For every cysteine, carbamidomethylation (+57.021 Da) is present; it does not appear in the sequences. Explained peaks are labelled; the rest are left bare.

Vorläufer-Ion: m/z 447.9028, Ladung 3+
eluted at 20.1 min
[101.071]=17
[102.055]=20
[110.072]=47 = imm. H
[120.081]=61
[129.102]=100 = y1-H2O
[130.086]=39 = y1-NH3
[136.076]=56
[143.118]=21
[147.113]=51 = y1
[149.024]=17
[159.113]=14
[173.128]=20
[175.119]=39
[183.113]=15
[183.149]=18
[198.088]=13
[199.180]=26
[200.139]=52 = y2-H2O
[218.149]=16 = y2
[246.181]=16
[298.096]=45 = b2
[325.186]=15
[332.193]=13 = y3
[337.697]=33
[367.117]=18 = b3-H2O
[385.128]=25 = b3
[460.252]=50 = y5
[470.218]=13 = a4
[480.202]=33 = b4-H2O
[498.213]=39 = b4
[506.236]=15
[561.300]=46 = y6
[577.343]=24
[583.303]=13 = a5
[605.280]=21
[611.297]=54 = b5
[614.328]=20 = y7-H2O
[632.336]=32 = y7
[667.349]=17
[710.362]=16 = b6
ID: CHSLIVATGANAK
Estimated confidence: 99%
Chemical formula: C56H96N18O18S; Theoretical neutral mass: 1340.6871 Da; Cleavages seen: 10 of 12; Observed mass: 1340.687 Da

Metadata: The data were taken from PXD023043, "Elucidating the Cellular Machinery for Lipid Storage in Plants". organism=Nicotiana benthamiana. Sample conditions: material: leaf GFP affinity capture eluate; extract: GFP-Trap pull-down, in-gel trypsin digest. Digestion enzyme: trypsin. Run on Q Exactive.